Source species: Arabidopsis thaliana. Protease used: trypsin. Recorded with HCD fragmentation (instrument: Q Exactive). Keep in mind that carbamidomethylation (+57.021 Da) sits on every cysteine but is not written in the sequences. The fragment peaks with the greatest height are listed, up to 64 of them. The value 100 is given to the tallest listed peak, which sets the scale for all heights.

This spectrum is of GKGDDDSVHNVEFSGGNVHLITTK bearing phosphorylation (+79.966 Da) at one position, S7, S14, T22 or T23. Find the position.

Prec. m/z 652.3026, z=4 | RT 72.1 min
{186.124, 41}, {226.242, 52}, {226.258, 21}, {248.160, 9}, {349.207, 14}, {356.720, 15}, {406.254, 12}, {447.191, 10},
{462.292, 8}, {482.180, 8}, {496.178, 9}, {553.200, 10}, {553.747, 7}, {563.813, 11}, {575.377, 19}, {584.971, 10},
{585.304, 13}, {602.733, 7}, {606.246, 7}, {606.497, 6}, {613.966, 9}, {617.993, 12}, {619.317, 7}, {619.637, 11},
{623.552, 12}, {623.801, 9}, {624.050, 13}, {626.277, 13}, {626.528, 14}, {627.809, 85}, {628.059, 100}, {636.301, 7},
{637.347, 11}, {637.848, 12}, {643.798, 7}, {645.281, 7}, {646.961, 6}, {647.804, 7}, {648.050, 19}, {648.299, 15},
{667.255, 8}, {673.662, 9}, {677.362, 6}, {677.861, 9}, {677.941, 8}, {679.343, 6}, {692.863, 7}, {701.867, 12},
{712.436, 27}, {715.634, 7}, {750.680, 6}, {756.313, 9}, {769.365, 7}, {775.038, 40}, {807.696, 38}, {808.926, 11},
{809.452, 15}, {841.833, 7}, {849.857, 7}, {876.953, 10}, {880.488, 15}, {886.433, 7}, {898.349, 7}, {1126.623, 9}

S7 bears the modification, and the peptide is GKGDDDS[+79.9663]VHNVEFSGGNVHLITTK. Looking at y17+++ at 617.993, y12++ at 637.347 and y13++ at 701.867, the match is with S7, not with S14. There is a fit between y6++ at 356.720, y5+ at 575.377 and y6+ at 712.436 and S7, and none between y6++ at 356.720, y5+ at 575.377 and y6+ at 712.436 and T22. A modification at S7 accounts for y6++ at 356.720, y5+ at 575.377 and y6+ at 712.436, whereas one at T23 does not.

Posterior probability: 99%
Fragment annotation: 186.124 [b2+] | 248.160 [y2+] | 349.207 [y3+] | 356.720 [y6++] | 406.254 [y7++] | 447.191 [b9-H3PO4++] | 462.292 [y4+] | 496.178 [b9++] | 553.200 [b10++] | 553.747 [b11-H3PO4++] | 563.813 [y11++] | 575.377 [y5+] | 584.971 [y16+++] | 585.304 [y16+++ isotope] | 602.733 [b11++] | 617.993 [y17+++] | 627.809 [p-H3PO4++++] | 628.059 [p-H3PO4++++ isotope] | 637.347 [y12++] | 637.848 [y12++ isotope] | 647.804 [p-H2O++++] | 648.050 [p-NH3++++] | 648.299 [p-NH3++++ isotope] | 667.255 [b12++] | 673.662 [y18+++] | 677.941 [b19+++] | 692.863 [y13-H2O++] | 701.867 [y13++] | 712.436 [y6+] | 715.634 [b20+++] | 756.313 [b8-H3PO4+] | 807.696 [y22+++] | 876.953 [y16++] | 898.349 [b17++] | 1126.623 [y11+]